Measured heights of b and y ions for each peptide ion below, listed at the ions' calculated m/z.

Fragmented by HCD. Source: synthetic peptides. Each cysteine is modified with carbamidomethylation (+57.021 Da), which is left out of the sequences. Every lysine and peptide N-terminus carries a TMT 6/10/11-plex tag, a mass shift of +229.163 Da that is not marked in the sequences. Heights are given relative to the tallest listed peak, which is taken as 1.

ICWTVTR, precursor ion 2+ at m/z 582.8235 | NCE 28
175.119 : 1.00 y1+
276.167 : 0.09 y2+
343.254 : 0.52 b1+
375.235 : 0.05 y3+
476.283 : 0.09 y4+
503.285 : 0.20 b2+
662.362 : 0.15 y5+
689.364 : 0.15 b3+
790.412 : 0.36 b4+
822.393 : 0.40 y6+
889.480 : 0.37 b5+
990.528 : 0.30 b6+

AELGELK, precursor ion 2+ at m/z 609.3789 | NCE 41
301.207 : 0.47 b1+
376.276 : 0.63 y1+
430.250 : 1.00 b2+
489.360 : 0.46 y2+
543.334 : 0.28 b3+
600.355 : 0.28 b4+
618.402 : 0.12 y3+
675.424 : 0.42 y4+
729.398 : 0.76 b5+
788.508 : 0.28 y5+
842.482 : 0.22 b6+
917.551 : 0.15 y6+

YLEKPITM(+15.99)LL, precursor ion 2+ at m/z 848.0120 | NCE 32
245.186 : 0.05 y2+
392.221 : 0.06 y3+
393.234 : 0.29 b1+
493.269 : 0.06 y4+
506.318 : 0.20 b2+
545.339 : 0.07 b5++
601.881 : 0.64 b6++
635.360 : 0.29 b3+
651.899 : 0.07 y9++
652.405 : 0.75 b7++
703.406 : 0.21 y6+
725.923 : 1.00 b8++
782.465 : 0.93 b9++
992.618 : 0.32 b4+
1060.664 : 0.13 y7+
1189.706 : 0.09 y8+
1202.755 : 0.12 b6+
1302.790 : 0.12 y9+
1303.803 : 0.11 b7+

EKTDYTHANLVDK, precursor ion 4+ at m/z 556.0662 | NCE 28
376.276 : 0.16 y1+
430.573 : 0.04 y9+++
445.243 : 0.27 b7+++
466.776 : 0.11 b4++
468.916 : 0.22 y10+++
491.303 : 0.50 y2+
506.937 : 1.00 b9+++
513.301 : 0.02 y7++
544.631 : 0.67 b10+++
548.308 : 0.04 b5++
577.654 : 0.12 b11+++
590.371 : 0.41 y3+
598.832 : 0.27 b6++
615.996 : 0.05 b12+++
645.356 : 0.03 y9++
667.361 : 0.15 b7++
702.880 : 0.05 b8++
759.901 : 0.04 b9++
816.443 : 0.01 b10++
817.498 : 0.12 y5+
888.535 : 0.03 y6+

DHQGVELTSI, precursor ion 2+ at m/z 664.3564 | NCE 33
132.102 : 0.02 y1+
219.134 : 0.10 y2+
320.182 : 0.04 y3+
345.197 : 0.02 b1+
383.706 : 0.21 b5++
448.227 : 1.00 b6++
482.256 : 0.10 b2+
504.769 : 0.33 b7++
555.293 : 0.09 b8++
598.809 : 0.04 b9++
610.315 : 0.07 b3+
667.336 : 0.05 b4+
766.405 : 0.09 b5+
895.447 : 0.13 b6+
1008.531 : 0.06 b7+
1109.579 : 0.01 b8+